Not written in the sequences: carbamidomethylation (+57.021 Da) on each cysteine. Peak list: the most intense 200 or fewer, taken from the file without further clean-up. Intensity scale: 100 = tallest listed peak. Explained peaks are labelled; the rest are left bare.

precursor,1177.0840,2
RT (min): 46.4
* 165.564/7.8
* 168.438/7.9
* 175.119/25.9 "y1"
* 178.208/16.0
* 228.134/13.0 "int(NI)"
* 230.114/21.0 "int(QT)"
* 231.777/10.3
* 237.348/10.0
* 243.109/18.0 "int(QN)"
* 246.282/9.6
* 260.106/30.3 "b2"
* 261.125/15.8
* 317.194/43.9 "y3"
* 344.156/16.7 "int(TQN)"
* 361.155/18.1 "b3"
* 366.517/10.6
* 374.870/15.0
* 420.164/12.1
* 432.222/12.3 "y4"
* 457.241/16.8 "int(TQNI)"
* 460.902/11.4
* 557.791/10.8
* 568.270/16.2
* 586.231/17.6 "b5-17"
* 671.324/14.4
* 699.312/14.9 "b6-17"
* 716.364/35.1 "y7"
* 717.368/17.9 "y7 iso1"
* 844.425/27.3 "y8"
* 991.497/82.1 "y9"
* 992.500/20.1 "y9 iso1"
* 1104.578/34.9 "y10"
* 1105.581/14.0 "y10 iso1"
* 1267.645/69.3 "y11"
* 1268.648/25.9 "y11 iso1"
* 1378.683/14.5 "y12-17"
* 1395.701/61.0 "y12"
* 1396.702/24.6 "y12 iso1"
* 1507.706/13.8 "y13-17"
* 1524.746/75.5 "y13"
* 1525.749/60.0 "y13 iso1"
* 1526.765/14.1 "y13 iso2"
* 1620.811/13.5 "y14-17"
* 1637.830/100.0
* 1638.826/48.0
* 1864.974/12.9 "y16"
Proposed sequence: MQTQNIIEQYIFQGNLDAAR, very high
Modified residues: none
Formula: C102H161N29O33S
Calculated mass: 2352.1532 Da
Error: +0.1 ppm
Bonds covered: 13 of 19
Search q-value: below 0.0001
Species: Flavobacterium johnsoniae
Stretches of unproven order: M1-Q2, N5-I7, G14-L16

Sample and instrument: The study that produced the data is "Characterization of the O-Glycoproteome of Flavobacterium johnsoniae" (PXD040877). organism=Flavobacterium johnsoniae UW101. Conditions of this sample: strain: UW101; extract: SDS-PAGE gel bands, trypsin digest. Protease used: trypsin. For these measurements the instrument was Orbitrap Fusion Lumos.